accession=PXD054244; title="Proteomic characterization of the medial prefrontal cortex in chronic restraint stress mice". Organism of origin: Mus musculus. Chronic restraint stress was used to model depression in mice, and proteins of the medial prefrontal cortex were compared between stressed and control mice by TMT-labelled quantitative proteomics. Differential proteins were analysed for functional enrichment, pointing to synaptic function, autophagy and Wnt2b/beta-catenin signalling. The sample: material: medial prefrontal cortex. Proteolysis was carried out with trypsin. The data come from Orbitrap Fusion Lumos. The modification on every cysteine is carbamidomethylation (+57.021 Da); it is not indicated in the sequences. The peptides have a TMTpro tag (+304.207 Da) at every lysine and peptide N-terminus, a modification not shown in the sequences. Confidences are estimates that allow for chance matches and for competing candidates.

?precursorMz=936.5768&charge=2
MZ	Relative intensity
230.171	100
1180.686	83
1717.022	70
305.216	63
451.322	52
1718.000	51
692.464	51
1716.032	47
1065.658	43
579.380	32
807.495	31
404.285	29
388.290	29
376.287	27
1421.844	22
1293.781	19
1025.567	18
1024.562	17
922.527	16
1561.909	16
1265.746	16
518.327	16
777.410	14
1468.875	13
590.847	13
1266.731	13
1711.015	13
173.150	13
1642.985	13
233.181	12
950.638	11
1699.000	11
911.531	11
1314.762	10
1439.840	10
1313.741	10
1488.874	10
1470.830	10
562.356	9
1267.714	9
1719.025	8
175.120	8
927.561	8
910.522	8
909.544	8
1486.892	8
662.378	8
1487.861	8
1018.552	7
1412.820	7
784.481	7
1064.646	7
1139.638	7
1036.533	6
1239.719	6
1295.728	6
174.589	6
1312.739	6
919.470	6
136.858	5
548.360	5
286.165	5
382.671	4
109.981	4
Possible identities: {"VNKDDIQK": 0.99}
Modifications: only the fixed ones
Formula: C64[13C]21H145N15[15N]6O24
Cleavages seen: 7 of 7
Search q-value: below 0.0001
Precursor neutral mass: 1871.139 Da
Residues the ladder does not order: none
Annotated peaks:
tag ion	305.216
a(1)+	376.287
b(1)+	404.285
y(1)+	451.322
b(2)+	518.327
y(2)-NH3+	562.356
y(2)+	579.380
b(5)++	590.847
internal NKD	662.378
y(3)+	692.464
internal NKDD	777.410
y(4)+	807.495
y(5)+	922.527
p-H2O++	927.561
b(3)+	950.638
b(4)+	1065.658
b(5)+	1180.686
b(6)+	1293.781
b(7)+	1421.844
y(7)+	1468.875